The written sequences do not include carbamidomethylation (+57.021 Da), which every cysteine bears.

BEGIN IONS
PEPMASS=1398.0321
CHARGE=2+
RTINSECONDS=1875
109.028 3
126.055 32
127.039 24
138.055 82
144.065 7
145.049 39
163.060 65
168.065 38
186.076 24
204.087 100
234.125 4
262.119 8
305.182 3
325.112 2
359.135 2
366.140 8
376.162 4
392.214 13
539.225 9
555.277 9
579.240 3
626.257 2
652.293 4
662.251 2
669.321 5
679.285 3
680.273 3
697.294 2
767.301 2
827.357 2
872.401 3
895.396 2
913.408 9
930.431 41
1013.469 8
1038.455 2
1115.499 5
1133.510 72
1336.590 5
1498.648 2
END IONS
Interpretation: NFN[Glycan:HexNAc2Hex9]YSASK [very likely, 90%]
Protein: Inactive pancreatic lipase-related protein 1 (Pnliprp1, Q5BKQ4)
Position in protein: 157-164
Protein's organism: Mus musculus
Order not shown by the fragments: N1-F2, S7-K8
Interpreted peaks: HexNAc fragment oxonium 138.06; HexNAc fragment oxonium 144.07; HexNAc-2H2O oxonium 168.07; HexNAc-H2O oxonium 186.08; HexNAc oxonium 204.09; a2 234.13; b2 262.12; y3 305.18; b3-17 359.14; HexHexNAc oxonium 366.14; b3 376.16; y4 392.21; b4 539.23; y5 555.28; b5 626.26; y6-17 652.29; y6 669.32; b6-18 679.29; b6-17 680.27; b6 697.29; b7-17 767.30; Y0 930.43; Y1 1133.51; Y2 1336.59; Y3 1498.65

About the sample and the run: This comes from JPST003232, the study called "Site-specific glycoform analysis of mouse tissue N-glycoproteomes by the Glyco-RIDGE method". The sample derives from Mus musculus. The study maps site-specific N-glycoforms across six mouse tissues (kidney, liver, pancreas, spleen, stomach, testis) to compare glycan heterogeneity between tissues. It uses an MS1-based glycopeptide detection method (Glyco-RIDGE). Glycopeptides were desialylated and some were fractionated on reversed-phase (ODS) before LC-MS. Proteins were subjected to digestion with trypsin. Spectra were acquired on LTQ Orbitrap Velos.